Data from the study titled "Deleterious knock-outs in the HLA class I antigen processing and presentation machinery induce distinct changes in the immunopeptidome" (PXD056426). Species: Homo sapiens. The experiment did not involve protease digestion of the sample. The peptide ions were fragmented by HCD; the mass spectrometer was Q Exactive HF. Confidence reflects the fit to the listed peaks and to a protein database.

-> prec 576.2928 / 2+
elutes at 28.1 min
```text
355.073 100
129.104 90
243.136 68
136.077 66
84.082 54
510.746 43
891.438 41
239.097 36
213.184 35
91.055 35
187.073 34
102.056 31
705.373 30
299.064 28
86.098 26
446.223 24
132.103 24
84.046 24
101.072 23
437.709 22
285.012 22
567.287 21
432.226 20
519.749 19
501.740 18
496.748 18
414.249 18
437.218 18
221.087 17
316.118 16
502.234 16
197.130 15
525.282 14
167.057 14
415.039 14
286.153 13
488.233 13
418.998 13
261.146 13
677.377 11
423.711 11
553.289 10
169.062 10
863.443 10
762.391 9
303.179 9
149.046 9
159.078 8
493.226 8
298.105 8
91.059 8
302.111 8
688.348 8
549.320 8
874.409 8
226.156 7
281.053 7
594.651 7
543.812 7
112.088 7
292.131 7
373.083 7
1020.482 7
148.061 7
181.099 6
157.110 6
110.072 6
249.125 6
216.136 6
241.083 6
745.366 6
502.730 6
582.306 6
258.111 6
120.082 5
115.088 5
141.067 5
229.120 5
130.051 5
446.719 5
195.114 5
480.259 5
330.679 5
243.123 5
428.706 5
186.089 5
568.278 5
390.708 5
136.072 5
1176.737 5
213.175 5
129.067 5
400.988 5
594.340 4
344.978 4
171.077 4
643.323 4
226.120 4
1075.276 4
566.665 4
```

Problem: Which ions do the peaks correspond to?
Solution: imm(E-H2O) (84.046), imm(K-NH3) (84.082), imm(L/I) (86.098), imm(Q) (101.072), imm(E) (102.056), imm(R-NH3) (112.088), y1+ (132.103), imm(Y) (136.077), y2-H2O+ (243.136), y2+ (261.146), b2+ (286.153), internal GEE-H2O (298.105), internal GEE (316.118), b3+ (414.249), b7-H2O++ (437.218), b7-NH3++ (437.709), b7++ (446.223), b7++ M+1 (446.719), b8-H2O++ (501.740), b8-NH3++ (502.234), b8-NH3++ M+1 (502.730), b8++ (510.746), precursor-H2O++ (567.287), a5+ (677.377), b5-NH3+ (688.348), b5+ (705.373), b6-NH3+ (745.366), b6+ (762.391), a7+ (863.443), b7-NH3+ (874.409), b7+ (891.438), b8+ (1020.482)

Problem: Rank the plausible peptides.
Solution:
1. REKYQGEEL, firm

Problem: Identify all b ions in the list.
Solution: b2, b3, b5, b6, b7 and b8.

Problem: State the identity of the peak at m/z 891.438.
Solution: The signal at m/z 891.438 is annotated b7+: the first 7 residues (REKYQGE), charge 1+.

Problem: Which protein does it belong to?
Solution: Mitogen-activated protein kinase kinase kinase 15 (MAP3K15, Q6ZN16), residues 255 to 263.